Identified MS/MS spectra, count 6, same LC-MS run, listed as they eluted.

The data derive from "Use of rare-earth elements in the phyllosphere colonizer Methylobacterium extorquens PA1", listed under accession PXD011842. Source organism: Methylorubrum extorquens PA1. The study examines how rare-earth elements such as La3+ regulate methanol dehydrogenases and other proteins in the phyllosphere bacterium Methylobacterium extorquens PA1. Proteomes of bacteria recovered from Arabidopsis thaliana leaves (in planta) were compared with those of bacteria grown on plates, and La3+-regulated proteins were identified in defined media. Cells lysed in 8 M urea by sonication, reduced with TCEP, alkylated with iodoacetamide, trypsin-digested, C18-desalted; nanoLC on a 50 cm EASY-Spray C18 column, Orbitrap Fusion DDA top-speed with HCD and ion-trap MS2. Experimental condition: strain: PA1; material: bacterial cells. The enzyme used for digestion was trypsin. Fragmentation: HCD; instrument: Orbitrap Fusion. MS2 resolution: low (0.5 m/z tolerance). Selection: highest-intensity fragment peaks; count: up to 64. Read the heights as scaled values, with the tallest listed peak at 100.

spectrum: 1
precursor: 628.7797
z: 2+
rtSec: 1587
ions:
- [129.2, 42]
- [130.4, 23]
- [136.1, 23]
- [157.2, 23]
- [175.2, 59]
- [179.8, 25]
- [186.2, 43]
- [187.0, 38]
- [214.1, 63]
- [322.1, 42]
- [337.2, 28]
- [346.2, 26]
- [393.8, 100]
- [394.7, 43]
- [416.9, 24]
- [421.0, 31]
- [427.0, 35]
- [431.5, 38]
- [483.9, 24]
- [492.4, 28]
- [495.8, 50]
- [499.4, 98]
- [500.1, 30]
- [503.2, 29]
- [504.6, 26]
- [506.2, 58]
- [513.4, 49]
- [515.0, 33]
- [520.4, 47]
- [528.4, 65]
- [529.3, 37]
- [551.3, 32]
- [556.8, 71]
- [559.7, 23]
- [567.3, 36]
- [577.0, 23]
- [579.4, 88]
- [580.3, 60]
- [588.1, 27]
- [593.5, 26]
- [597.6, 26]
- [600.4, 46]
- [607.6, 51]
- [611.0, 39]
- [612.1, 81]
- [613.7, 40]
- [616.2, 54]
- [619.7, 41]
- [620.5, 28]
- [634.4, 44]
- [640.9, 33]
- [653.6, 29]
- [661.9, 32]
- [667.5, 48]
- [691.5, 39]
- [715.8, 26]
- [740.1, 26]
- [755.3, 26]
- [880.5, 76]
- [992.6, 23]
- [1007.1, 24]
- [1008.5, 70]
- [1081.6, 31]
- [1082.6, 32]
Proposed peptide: TM(ox)QNNC(cam)AVFR, fairly high, 90%
Calculated mass: 1255.5438 Da | Mass error: +0.9 ppm | Share of listed intensity explained: 16% | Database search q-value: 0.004
Assigned peaks:
157.2 y1-18
175.2 y1
322.1 y2
492.4 y4
504.6 y8(2+)
588.1 b5-17
619.7 precursor-18(2+)
880.5 y7
1008.5 y8
1082.6 b9

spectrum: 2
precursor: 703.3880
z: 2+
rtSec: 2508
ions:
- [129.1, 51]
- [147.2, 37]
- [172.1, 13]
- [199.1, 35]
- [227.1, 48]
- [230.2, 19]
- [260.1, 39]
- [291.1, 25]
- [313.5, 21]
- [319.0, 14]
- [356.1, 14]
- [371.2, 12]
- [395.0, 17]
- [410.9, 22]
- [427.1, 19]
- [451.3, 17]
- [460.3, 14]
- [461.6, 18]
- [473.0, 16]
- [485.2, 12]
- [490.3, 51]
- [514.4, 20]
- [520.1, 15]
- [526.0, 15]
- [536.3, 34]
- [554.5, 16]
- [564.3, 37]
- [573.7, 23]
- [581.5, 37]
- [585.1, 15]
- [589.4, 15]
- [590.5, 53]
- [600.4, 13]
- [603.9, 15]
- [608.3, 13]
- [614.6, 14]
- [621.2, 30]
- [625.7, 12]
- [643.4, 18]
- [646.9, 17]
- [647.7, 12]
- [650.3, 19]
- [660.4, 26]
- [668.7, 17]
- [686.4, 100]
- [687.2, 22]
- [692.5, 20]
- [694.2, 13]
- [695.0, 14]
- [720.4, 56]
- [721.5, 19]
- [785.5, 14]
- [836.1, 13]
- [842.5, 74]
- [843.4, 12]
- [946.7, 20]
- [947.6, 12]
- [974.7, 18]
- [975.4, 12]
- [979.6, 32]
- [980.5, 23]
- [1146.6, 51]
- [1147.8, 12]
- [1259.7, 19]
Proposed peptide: LLEAHGVPEAELK, high, 99%
Calculated mass: 1404.7613 Da | Mass error: +0.1 ppm | Share of listed intensity explained: 61% | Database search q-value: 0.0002 | Protein's organism: Methylorubrum extorquens
Assigned peaks:
129.1 y1-18
147.2 y1
199.1 a2
227.1 b2
260.1 y2
356.1 b3
371.2 y3-18
427.1 b4
460.3 y4
490.3 y9(2+)
526.0 y10(2+)
536.3 a5
564.3 b5
589.4 y5
590.5 y11(2+)
621.2 b6
646.9 y12(2+)
686.4 y6
687.2 y6 M+1
720.4 b7
721.5 b7 M+1
785.5 y7
842.5 y8
843.4 y8 M+1
979.6 y9
980.5 y9 M+1
1146.6 b11
1147.8 b11 M+1
1259.7 b12

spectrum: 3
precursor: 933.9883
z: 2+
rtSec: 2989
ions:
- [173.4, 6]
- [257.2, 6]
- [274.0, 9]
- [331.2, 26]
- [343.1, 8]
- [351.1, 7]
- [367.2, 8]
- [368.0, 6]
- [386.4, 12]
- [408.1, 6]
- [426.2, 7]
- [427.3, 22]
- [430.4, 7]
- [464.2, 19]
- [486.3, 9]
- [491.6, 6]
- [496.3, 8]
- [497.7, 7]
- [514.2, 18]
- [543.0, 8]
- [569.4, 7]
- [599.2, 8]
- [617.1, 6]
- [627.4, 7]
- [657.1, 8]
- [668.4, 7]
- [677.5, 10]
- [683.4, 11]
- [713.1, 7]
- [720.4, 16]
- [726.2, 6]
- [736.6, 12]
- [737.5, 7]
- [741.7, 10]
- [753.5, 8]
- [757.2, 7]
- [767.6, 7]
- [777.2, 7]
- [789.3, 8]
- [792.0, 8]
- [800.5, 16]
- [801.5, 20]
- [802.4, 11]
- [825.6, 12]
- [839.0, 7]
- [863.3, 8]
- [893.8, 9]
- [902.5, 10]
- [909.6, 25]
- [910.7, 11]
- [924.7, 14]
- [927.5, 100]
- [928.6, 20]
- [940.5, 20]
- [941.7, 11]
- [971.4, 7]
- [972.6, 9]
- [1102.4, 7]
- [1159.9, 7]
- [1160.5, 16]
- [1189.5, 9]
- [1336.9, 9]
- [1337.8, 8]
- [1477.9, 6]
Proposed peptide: SQVAGAPTIDPEGVVDRR, fairly high, 90%
Calculated mass: 1865.9595 Da | Mass error: +1.3 ppm | Share of listed intensity explained: 45% | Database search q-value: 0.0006
Assigned peaks:
331.2 y2
386.4 b4
426.2 b5-17
486.3 a6
496.3 b6-18
514.2 b6
569.4 y10-18(2+)
627.4 y5-17
668.4 y12-18(2+)
677.5 y12(2+)
683.4 y6-18
713.1 y13(2+)
741.7 y14(2+)
825.6 b9
909.6 y8-18
910.7 y8-18 M+1
927.5 y8
928.6 y8 M+1
940.5 b10
941.7 b10 M+1

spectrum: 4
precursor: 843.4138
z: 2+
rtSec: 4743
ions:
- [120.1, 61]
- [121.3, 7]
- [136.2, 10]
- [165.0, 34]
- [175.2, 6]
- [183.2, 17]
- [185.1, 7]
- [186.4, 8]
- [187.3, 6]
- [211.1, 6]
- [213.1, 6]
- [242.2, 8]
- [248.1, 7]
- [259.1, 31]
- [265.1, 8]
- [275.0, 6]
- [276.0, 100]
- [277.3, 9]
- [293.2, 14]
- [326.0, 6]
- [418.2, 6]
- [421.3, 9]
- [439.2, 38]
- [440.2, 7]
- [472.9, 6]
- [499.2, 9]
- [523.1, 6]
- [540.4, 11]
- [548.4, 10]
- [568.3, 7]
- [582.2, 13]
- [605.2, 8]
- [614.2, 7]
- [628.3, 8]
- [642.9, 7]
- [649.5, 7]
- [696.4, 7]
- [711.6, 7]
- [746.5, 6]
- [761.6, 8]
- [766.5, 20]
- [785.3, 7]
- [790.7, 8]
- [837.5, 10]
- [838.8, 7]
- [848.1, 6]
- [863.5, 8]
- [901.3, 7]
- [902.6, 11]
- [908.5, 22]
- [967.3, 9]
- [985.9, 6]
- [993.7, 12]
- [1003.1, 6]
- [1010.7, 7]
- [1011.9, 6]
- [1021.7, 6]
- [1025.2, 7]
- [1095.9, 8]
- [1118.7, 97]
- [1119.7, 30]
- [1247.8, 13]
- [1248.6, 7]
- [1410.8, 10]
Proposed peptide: FQYEPIAAALDYER, high, 99%
Calculated mass: 1684.8097 Da | Mass error: +2.0 ppm | Share of listed intensity explained: 52% | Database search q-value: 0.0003
Assigned peaks:
136.2 immonium Y
175.2 y1
259.1 b2-17
276.0 b2
421.3 b3-18
439.2 b3
440.2 b3 M+1
540.4 a4
568.3 b4
582.2 y4
766.5 y6
837.5 y7
902.6 b8-18
908.5 y8
1021.7 y9
1118.7 y10
1119.7 y10 M+1
1247.8 y11
1410.8 y12

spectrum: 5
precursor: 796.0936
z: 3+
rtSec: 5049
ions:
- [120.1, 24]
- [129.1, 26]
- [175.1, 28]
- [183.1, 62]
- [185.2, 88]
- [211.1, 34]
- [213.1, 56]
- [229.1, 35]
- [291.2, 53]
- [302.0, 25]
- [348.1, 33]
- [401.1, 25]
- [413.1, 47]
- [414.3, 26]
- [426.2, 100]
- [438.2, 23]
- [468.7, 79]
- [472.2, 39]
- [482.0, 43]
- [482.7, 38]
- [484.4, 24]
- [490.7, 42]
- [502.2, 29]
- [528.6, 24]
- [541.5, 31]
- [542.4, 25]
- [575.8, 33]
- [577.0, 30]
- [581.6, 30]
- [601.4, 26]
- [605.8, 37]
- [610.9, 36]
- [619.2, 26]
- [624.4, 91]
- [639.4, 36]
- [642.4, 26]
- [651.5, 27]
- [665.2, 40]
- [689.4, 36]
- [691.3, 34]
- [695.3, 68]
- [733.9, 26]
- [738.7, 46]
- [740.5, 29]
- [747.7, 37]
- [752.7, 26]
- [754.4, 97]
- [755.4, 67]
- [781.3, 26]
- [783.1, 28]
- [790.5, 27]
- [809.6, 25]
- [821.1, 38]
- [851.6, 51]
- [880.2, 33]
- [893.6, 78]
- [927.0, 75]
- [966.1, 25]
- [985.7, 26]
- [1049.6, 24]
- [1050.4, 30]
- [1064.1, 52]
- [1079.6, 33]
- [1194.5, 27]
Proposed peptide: LVLKDGQPIVEDGEVVAWFSGK, high, 99%
Calculated mass: 2385.2580 Da | Mass error: +0.4 ppm | Share of listed intensity explained: 31% | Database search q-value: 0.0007 | Protein's organism: Methylorubrum extorquens
Assigned peaks:
120.1 immonium F
129.1 y1-18
185.2 a2
213.1 b2
291.2 y3
438.2 y4
624.4 y5
695.3 y6
747.7 b14(2+)
754.4 b7
790.5 precursor-18(3+)
851.6 b8
893.6 y8
966.1 b18-18(2+)
1079.6 y10
1194.5 y11

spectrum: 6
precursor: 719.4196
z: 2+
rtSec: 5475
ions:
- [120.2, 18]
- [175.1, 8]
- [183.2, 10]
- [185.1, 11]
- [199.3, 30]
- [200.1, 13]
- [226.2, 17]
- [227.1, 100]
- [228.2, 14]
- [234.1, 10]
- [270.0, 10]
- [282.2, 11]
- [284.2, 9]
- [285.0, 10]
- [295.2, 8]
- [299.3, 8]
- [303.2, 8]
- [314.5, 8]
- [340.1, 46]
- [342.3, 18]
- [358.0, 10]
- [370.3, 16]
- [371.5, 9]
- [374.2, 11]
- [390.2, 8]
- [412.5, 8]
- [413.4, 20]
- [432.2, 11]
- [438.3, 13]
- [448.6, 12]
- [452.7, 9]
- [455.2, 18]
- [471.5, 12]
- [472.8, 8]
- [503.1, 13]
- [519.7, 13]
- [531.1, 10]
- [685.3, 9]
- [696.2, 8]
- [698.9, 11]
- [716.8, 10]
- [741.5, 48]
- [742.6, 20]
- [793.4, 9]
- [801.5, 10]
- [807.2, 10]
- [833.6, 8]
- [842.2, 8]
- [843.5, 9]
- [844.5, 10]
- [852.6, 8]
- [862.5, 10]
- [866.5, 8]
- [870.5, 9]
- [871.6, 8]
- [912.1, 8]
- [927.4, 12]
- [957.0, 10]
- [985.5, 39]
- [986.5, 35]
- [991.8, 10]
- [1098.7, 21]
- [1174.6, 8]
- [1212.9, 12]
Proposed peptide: LLLLDEPLGALDR, high, 99%
Calculated mass: 1436.8239 Da | Mass error: +0.5 ppm | Share of listed intensity explained: 34% | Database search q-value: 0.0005
Assigned peaks:
175.1 y1
199.3 a2
227.1 b2
340.1 b3
741.5 y7
742.6 y7 M+1
870.5 y8
985.5 y9
1098.7 y10